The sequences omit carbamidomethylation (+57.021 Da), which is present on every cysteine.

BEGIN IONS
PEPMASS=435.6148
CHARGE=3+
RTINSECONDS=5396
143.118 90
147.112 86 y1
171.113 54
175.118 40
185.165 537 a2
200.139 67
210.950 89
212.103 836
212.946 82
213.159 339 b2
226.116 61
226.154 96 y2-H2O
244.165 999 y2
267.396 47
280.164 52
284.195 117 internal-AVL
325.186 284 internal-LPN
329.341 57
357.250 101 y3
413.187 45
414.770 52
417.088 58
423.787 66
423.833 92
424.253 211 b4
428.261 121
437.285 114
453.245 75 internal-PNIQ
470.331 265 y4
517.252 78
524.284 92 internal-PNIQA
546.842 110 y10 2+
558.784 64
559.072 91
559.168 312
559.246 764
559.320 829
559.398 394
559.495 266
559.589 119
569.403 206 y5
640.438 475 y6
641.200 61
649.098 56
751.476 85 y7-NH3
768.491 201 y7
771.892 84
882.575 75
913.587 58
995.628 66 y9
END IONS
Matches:
1. VLPNIQAVLLPK - 0.99
Elemental formula: C62H109N15O15
Theoretical neutral mass: 1303.8228 Da
Bond coverage: 10 of 11
Neutral mass: 1303.823 Da

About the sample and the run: Taxonomy: Homo sapiens. Sample details: strain: NB4; material: cells; medium: RPMI-1640; method: label-free nanoLC-MS/MS, Q Exactive, Top10 HCD. The experiment used HCD for fragmentation.